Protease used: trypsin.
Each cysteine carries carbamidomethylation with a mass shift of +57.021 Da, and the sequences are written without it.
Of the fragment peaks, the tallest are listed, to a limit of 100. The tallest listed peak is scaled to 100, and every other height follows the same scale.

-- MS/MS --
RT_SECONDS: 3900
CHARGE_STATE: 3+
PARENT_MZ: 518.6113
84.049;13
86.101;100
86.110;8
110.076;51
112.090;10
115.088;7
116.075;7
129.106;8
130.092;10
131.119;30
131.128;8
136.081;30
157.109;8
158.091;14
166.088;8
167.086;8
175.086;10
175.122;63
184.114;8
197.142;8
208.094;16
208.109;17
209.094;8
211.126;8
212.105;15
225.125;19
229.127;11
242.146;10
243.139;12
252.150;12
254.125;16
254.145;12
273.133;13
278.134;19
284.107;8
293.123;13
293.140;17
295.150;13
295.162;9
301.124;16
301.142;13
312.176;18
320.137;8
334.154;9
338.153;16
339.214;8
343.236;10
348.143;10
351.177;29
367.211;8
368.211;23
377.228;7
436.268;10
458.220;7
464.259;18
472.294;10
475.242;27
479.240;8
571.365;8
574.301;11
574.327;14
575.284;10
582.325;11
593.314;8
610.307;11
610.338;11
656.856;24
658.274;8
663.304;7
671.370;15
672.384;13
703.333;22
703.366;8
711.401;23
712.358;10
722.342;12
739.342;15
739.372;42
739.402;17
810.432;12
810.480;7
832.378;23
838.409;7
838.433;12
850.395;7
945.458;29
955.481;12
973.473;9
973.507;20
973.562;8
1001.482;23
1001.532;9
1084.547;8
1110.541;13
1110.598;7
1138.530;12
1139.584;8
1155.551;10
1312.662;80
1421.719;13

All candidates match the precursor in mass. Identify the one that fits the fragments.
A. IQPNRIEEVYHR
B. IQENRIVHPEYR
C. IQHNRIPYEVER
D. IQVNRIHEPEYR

The answer is IQPNRIEEVYHR, option A.

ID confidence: very strong, 99%
Ions assigned:
y1-NH3	158.091
y1	175.122
b2-NH3	225.125
b2	242.146
y2-NH3	295.150
y2	312.176
y3-NH3	458.220
y3	475.242
y4	574.301
y5	703.366
y11-NH3++	712.358
y6	832.378
y7	945.458
y8-NH3	1084.547
y10	1312.662